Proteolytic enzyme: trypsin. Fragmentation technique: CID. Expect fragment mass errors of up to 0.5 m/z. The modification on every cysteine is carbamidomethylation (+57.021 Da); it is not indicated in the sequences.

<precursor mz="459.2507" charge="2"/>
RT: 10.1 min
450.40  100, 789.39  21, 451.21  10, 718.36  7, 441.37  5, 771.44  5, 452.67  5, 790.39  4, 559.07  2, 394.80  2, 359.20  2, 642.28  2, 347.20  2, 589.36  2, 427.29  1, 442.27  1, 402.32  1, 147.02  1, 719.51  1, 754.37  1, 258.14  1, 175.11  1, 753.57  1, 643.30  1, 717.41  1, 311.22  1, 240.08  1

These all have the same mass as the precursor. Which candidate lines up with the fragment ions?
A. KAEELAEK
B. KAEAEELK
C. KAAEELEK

Answer: A, KAEELAEK. Matching the b and y ions to the spectrum gives 9 for A, 7 for B and 7 for C.

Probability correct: 99%
Peak annotations:
* 347.20 = y3
* 441.37 = b4-NH3
* 450.40 = precursor-H2O^2
* 718.36 = y6
* 719.51 = y6 isotope
* 789.39 = y7
* 790.39 = y7 isotope